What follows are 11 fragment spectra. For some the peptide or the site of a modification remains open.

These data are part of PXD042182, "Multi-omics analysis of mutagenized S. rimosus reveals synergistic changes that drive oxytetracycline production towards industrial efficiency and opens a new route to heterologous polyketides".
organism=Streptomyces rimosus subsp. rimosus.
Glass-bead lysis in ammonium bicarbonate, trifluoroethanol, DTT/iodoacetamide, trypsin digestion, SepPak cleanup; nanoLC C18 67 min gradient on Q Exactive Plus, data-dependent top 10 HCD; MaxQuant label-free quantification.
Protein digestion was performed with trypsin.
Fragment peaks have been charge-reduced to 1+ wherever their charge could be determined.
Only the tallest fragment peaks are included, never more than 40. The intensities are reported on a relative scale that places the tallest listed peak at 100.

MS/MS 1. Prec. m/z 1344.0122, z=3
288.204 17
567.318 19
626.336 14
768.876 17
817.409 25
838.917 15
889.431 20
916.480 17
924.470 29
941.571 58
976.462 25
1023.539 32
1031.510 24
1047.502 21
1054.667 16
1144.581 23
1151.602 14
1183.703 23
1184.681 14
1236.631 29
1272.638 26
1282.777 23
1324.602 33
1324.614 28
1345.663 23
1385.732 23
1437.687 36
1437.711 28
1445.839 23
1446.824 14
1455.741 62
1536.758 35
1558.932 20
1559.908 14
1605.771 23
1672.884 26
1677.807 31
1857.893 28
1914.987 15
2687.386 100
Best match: FMGVNDQAIANYLVSAYYSAAILVPDALGILEDVQTGQ
How sure: low
Competing matches: -
Fragment matches: 567.318 int PDALGI; 889.431 y8; 976.462 b9; 1047.502 b10; 1324.602 b12; 1437.687 b13; 1455.741 y14; 1536.758 b14; 1605.771 b15-H2O; 1677.807 b16-NH3; 1857.893 b17

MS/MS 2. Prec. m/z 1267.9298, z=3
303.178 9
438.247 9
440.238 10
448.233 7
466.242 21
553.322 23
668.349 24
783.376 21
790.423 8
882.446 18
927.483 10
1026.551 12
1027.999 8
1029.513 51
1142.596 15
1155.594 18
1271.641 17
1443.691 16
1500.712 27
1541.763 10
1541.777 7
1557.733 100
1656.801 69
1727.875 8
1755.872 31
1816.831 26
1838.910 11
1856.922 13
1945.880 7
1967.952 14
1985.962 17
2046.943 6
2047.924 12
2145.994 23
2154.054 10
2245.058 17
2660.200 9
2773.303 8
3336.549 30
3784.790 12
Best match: GLGTHPGGIHVELTGDDVTEC(cam)VGGGDEIFVDDLHQR
How sure: very high
Competing matches: -
Elemental formula: C161H249N47O58S | Mass error: -0.6 ppm | Intensity explained: 93%
Fragment matches: 303.178 y2; 438.247 a5; 440.238 y3; 448.233 b5-H2O; 466.242 b5; 553.322 y4; 668.349 y5; 783.376 y6; 790.423 b9; 882.446 y7; 927.483 b10; 1026.551 b11; 1029.513 y8; 1142.596 y9; 1155.594 b12; 1271.641 y10; 1443.691 y12; 1500.712 y13; 1541.777 b16; 1557.733 y14; 1656.801 b17; 1727.875 a18; 1755.872 b18; 1816.831 y16; 1838.910 b19-H2O; 1856.922 b19; 1945.880 y17; 1967.952 b20-H2O; 1985.962 b20; 2145.994 b21; 2245.058 b22; 2660.200 b27; 2773.303 b28; 3336.549 y31

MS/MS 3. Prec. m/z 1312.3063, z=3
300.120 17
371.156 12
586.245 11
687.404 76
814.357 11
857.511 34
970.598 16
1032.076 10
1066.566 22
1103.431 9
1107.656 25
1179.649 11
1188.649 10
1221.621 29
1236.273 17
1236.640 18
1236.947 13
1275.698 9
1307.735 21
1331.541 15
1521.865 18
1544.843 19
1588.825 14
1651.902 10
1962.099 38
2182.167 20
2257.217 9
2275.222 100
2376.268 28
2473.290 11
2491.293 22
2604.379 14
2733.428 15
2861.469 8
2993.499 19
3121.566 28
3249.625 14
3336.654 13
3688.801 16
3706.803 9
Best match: VEPSDASGAGAMEELDTPDTPTIETLAEHLGIPASATLK
How sure: high
Competing matches: -
Elemental formula: C168H272N42O64S | Mass error: -1.8 ppm | Intensity explained: 76%
Fragment matches: 300.120 int PSD; 371.156 int PSDA; 687.404 y7; 814.357 b9; 857.511 y9; 970.598 y10; 1032.076 y20²⁺; 1107.656 y11; 1188.649 y23²⁺; 1236.273 y37³⁺; 1307.735 y13; 1331.541 b14; 1521.865 y15; 1962.099 y19; 2257.217 y22-H2O; 2275.222 y22; 2376.268 y23; 2473.290 y24-H2O; 2491.293 y24; 2604.379 y25; 2733.428 y26; 2993.499 y28; 3121.566 y30; 3249.625 y32; 3336.654 y33; 3688.801 y37-H2O; 3706.803 y37

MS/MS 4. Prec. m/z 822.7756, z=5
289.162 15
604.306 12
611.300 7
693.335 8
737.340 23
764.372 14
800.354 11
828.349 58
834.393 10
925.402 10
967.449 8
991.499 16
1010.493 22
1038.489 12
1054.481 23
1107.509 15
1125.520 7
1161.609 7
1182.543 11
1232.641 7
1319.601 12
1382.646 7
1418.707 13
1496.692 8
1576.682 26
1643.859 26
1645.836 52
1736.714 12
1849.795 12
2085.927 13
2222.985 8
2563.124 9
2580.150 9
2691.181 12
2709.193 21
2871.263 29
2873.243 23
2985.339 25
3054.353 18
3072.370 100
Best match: IC(cam)THVGC(cam)PISLYEQQTHHVLC(cam)PC(cam)HQSTFDLSDGGR
How sure: very high
Competing matches: -
Elemental formula: C173H265N53O56S4 | Mass error: +0.4 ppm | Intensity explained: 67%
Fragment matches: 289.162 y3; 604.306 y6; 611.300 b5; 800.354 a7; 828.349 b7; 925.402 b8; 967.449 y9; 1010.493 a9; 1038.489 b9; 1054.481 y10; 1107.509 b10-H2O; 1125.520 b10; 1182.543 y11; 1319.601 y12; 1576.682 y14; 1736.714 y15; 1849.795 y16; 2085.927 y18; 2222.985 y19; 2563.124 y22-NH3; 2580.150 y22; 2691.181 y23-H2O; 2709.193 y23; 2985.339 y25; 3054.353 y26-H2O; 3072.370 y26

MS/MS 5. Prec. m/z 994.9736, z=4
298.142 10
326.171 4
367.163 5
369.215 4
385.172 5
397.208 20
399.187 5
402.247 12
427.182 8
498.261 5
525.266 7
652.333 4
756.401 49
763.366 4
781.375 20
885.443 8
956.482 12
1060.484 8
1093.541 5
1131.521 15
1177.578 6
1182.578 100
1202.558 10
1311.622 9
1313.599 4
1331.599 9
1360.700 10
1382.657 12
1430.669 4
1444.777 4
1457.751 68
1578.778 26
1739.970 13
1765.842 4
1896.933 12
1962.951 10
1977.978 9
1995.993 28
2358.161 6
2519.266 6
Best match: VSETVEDTAQAAEVSTPVAEPASEPVAEPEAEPAADGAVR
How sure: high
Competing matches: -
Elemental formula: C167H266N44O68 | Mass error: -1.4 ppm | Intensity explained: 66%
Fragment matches: 298.142 b3-H2O; 326.171 int EPV; 369.215 int TPVA; 385.172 int EPAS; 397.208 int PVAE; 399.187 b4-H2O; 402.247 y4; 427.182 int AEPE; 498.261 b5-H2O; 756.401 y8; 781.375 y16-NH3²⁺; 885.443 y9; 956.482 y10; 1060.484 b10; 1131.521 b11; 1182.578 y12; 1202.558 b12; 1311.622 y13; 1313.599 b13-H2O; 1331.599 b13; 1382.657 y14; 1430.669 b14; 1578.778 y16; 1962.951 y20

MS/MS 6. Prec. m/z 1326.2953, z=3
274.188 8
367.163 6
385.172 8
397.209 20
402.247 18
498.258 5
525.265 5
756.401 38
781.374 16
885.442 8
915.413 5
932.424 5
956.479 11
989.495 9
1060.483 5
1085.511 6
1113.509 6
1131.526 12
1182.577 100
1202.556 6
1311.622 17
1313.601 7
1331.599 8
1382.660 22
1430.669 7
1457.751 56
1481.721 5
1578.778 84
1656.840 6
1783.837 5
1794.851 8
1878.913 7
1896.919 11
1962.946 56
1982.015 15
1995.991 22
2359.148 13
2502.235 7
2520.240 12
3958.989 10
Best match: VSETVEDTAQAAEVSTPVAEPASEPVAEPEAEPAADGAVR
How sure: very high
Competing matches: -
Elemental formula: C167H266N44O68 | Mass error: -1.7 ppm | Intensity explained: 72%
Fragment matches: 274.188 y2; 385.172 int EPAS; 397.209 int PVAE; 402.247 y4; 498.258 b5-H2O; 756.401 y8; 781.374 y16-NH3²⁺; 885.442 y9; 932.424 b9; 956.479 y10; 1060.483 b10; 1113.509 b11-H2O; 1131.526 b11; 1182.577 y12; 1202.556 b12; 1311.622 y13; 1331.599 b13; 1382.660 y14; 1430.669 b14; 1481.721 y15; 1578.778 y16; 1794.851 y18; 1962.946 y20; 2359.148 y24

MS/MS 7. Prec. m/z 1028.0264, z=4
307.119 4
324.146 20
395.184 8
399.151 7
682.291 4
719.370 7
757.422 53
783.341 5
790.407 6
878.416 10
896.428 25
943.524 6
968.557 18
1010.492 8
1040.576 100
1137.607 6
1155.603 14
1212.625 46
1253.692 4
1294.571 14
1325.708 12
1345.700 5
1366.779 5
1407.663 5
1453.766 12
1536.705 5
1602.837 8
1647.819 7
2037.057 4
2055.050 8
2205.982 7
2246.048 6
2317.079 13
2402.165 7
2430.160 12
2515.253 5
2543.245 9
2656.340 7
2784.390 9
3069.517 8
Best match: WHATGETLPDADLESLKEHDAILLGAIGDPSVPSGVLER
How sure: very high
Competing matches: -
Elemental formula: C181H286N48O61 | Mass error: +0.3 ppm | Intensity explained: 83%
Fragment matches: 324.146 b2; 395.184 b3; 399.151 int PDAD; 682.291 b6; 757.422 y7; 783.341 b7; 878.416 b8-H2O; 896.428 b8; 943.524 y9; 1040.576 y10; 1155.603 y11; 1212.625 y12; 1294.571 b12; 1325.708 y13; 1407.663 b13; 1453.766 y15; 1536.705 b14; 2055.050 prec²⁺; 2246.048 b20; 2317.079 b21; 2402.165 a22; 2430.160 b22; 2515.253 a23; 2543.245 b23; 2656.340 b24; 2784.390 b26; 3069.517 b29

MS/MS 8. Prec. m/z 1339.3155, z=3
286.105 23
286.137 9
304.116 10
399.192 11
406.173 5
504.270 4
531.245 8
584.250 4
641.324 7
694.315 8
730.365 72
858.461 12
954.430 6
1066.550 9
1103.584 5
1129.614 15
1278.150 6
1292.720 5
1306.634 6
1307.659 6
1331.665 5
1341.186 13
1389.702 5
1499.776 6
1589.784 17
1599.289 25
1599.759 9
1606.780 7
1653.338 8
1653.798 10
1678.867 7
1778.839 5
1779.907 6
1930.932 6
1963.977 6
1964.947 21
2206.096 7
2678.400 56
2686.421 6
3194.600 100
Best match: DTSINYQPTGSGAGITTFLQGQTAFAGSDSALKPEEVEK
How sure: high
Competing matches: -
Elemental formula: C174H271N45O64 | Mass error: -2.2 ppm | Intensity explained: 57%
Fragment matches: 286.105 b3-H2O; 304.116 b3; 399.192 b4-H2O; 406.173 int NYQ; 504.270 y4; 531.245 b5; 584.250 int PEEVE; 694.315 b6; 730.365 y6; 858.461 y7; 1129.614 y10; 1331.665 y12; 1389.702 y27-NH3²⁺; 1589.784 y15-NH3; 1653.338 y33-NH3²⁺; 1963.977 y19; 3194.600 y32

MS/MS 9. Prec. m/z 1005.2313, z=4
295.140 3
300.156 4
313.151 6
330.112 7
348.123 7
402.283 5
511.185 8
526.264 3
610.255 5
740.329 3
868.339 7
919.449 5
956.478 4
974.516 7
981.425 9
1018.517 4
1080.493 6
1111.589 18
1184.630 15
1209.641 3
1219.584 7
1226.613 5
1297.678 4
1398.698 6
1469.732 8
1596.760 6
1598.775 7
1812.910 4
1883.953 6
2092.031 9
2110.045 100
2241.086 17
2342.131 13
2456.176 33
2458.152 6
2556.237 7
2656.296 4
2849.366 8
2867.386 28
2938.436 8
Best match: DTMYVEELVAPNTVNTMPEATLEATADHGEITGDKVR
How sure: very high
Competing matches: -
Elemental formula: C170H273N45O63S2 | Mass error: -0.6 ppm | Intensity explained: 84%
Fragment matches: 295.140 int PNT-H2O; 300.156 int GEI; 313.151 int PNT; 330.112 b3-H2O; 348.123 b3; 402.283 y3; 511.185 b4; 526.264 int PNTVN; 610.255 b5; 868.339 b7; 981.425 b8; 1080.493 b9; 1111.589 y10; 1219.584 y23-H2O²⁺; 1226.613 y11; 1398.698 y13; 1469.732 y14; 1598.775 y15; 1812.910 y17; 1883.953 y18; 2092.031 y20-H2O; 2110.045 y20; 2241.086 y21; 2342.131 y22; 2456.176 y23; 2656.296 y25; 2849.366 y27-H2O; 2867.386 y27; 2938.436 y28

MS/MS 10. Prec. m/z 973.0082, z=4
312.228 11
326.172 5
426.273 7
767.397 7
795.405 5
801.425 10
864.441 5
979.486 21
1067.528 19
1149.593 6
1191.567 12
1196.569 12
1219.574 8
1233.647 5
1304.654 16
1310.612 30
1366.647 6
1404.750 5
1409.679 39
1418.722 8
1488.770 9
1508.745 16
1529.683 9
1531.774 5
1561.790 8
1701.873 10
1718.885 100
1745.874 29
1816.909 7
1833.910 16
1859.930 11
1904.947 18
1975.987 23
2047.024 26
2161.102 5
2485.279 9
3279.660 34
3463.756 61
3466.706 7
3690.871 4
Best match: VVLNPSPTPDRIDPDLLAAADPLVVNEHEAQQLADR
How sure: high
Competing matches: -
Elemental formula: C169H274N48O57 | Mass error: +0.5 ppm | Intensity explained: 74%
Fragment matches: 312.228 b3; 326.172 int IDP; 426.273 b4; 801.425 y7; 979.486 y18-H2O²⁺; 1067.528 y9; 1196.569 y10; 1310.612 y11; 1404.750 b13; 1409.679 y12; 1508.745 y13; 1701.873 y15-NH3; 1718.885 y15; 1833.910 y16; 1904.947 y17; 1975.987 y18; 2047.024 y19; 2485.279 y23; 3279.660 y30; 3463.756 y32; 3690.871 y34

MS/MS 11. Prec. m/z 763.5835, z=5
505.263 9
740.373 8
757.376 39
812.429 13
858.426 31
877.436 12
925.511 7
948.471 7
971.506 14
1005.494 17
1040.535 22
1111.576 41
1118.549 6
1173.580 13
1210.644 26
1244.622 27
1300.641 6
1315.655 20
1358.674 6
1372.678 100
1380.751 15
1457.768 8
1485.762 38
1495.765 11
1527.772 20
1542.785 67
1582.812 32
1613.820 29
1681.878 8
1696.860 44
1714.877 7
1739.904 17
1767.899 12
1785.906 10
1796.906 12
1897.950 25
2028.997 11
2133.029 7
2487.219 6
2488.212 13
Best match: RPEPPYHAGPAAAGLGATAMTDVSDGLVADLGHIAEASK
How sure: very high
Competing matches: -
Elemental formula: C165H261N47O55S | Mass error: +0.5 ppm | Intensity explained: 81%
Fragment matches: 505.263 y5; 740.373 b6; 812.429 y8; 877.436 b7; 925.511 y9; 948.471 b8; 1005.494 b9; 1040.535 y10; 1111.576 y11; 1173.580 b11; 1210.644 y12; 1244.622 b12; 1315.655 b13; 1372.678 b14; 1380.751 y14; 1457.768 a15; 1485.762 b15; 1495.765 y15; 1542.785 b16; 1582.812 y16; 1613.820 b17; 1681.878 y17; 1696.860 b18-H2O; 1714.877 b18; 1767.899 b19-H2O; 1785.906 b19; 1796.906 y18; 1897.950 y19; 2028.997 y20; 2133.029 b22